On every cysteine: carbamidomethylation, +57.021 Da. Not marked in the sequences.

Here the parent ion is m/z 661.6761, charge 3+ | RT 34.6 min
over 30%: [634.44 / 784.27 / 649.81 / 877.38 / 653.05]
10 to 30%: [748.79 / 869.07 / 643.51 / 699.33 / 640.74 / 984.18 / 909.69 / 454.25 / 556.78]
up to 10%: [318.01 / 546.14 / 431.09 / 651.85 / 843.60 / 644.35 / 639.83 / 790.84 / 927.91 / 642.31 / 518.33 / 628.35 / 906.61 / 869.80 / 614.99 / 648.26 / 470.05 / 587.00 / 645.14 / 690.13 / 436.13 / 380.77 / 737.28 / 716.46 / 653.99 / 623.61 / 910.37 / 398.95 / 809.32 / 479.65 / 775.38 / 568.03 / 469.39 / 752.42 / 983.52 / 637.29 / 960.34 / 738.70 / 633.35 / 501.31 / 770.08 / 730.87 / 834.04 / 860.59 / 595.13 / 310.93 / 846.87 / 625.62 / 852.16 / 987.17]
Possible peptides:
  QTSVAVM(ox)TLDKM(ox)IESGLK	99%
Modified residues: oxidation on M7 and oxidation on M12; Calculated mass: 1982.0064 Da; Precursor mass error: +0.0 ppm; Bonds covered: 4 of 17; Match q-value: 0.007; From protein: tRNA (guanine-N(7)-)-methyltransferase (trmB, A0A2T5IQW2); Residues: 71-88; Protein's organism: Trichococcus patagoniensis; Observed mass: 1982.006 Da; Residues whose order the peaks leave open: Q1-T2, S3-V4, M7-K18
Fragment assignments: 699.33 y12^2, 748.79 y13^2, 784.27 y14^2, 877.38 y16^2, 628.35 y6-H2O

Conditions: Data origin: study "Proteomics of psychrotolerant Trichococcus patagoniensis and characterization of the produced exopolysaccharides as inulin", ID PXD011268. organism=Trichococcus patagoniensis. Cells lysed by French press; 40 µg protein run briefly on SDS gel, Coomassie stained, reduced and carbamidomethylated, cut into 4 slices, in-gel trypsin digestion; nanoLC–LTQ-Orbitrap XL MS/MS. The sample: strain: DSM 18806T; material: cells; treatment: growth at 30 °C; extract: French press lysate, in-gel tryptic digest; fraction: gel slice c. Enzymatic digestion was performed using trypsin. Fragmentation | CID. Fragment tolerance: 0.5 m/z.